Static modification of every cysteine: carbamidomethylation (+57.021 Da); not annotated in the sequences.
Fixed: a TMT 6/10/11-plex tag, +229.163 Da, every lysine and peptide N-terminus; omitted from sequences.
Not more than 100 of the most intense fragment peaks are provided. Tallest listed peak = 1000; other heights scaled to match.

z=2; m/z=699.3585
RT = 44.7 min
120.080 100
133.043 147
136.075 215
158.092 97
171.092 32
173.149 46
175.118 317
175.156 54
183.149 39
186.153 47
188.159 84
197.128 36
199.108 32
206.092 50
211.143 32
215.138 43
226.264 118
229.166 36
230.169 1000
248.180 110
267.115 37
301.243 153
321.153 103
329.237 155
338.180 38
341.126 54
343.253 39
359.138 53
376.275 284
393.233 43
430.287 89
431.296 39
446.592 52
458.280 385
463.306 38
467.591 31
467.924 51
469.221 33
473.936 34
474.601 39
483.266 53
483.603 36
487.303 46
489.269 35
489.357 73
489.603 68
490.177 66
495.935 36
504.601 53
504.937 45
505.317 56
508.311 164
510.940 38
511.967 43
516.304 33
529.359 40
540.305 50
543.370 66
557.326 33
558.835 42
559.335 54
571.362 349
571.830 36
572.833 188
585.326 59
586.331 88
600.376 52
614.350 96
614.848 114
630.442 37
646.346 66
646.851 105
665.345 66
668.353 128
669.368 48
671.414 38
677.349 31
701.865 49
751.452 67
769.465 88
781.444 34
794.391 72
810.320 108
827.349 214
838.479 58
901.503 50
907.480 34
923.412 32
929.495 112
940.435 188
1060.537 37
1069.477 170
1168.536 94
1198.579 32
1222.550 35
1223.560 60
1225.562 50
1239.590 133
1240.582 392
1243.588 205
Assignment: VELPTCMYR, very high, 99%
Theoretical neutral mass: 1396.7046 Da; Explained intensity: 47%; Bonds covered: 7 of 8; Protein's organism: Homo sapiens; Order not fixed by the main ion series: P4-T5
Peaks accounted for: 230.169 is whole tag, 458.280 is b2, 571.362 is b3, 175.118 is y1, 136.075 is Y immonium, 827.349 is y6, 940.435 is y7, 1069.477 is y8, 329.237 is b1, 301.243 is a1, 133.043 is C(cam) immonium, 929.495 is b6, 810.320 is y6-NH3, 321.153 is y2-NH3, 158.092 is y1-NH3, 430.287 is a2, 769.465 is b5, 751.452 is b5-H2O, 490.177 is internal PTCM, 543.370 is a3, 341.126 is internal PTC-H2O, 359.138 is internal PTC, 901.503 is a6, 338.180 is y2, 1060.537 is b7, 469.221 is y3, 923.412 is y7-NH3

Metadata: The biological material was derived from Homo sapiens. Sample details: strain: SaOS-2; material: osteosarcoma cells; tmt mix: MST4 overexpression and empty vector control, three replicates each. Digested with trypsin. How were the spectra acquired? On Orbitrap Fusion, using HCD.